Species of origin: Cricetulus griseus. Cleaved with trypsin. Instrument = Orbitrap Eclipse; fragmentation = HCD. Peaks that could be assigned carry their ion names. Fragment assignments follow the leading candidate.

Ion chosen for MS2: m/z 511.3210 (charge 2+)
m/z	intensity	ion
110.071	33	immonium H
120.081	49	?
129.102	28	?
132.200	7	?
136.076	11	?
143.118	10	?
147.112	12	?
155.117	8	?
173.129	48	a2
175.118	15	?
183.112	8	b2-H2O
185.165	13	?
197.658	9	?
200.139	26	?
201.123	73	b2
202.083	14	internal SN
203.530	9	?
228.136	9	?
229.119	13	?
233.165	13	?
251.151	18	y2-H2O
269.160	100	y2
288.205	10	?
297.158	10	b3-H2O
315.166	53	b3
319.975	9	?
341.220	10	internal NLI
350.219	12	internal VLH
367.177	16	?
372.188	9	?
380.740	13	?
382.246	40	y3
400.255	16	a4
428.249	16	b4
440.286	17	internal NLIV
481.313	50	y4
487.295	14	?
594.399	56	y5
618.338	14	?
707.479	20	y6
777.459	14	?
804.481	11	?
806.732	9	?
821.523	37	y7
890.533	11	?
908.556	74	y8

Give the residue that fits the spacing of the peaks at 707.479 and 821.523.
The difference is 114.044, which corresponds to asparagine (N), residue mass 114.043.

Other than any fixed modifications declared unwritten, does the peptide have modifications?
No, none to report.

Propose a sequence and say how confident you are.
ISNLIVLHL
Assignment confidence: 95%

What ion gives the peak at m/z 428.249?
m/z 428.249 corresponds to b4, i.e. the first 4 residues (ISNL), charge 1+.

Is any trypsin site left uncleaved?
It has none.

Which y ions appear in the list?
y2, y3, y4, y5, y6, y7 and y8.

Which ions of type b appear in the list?
b2, b3 and b4.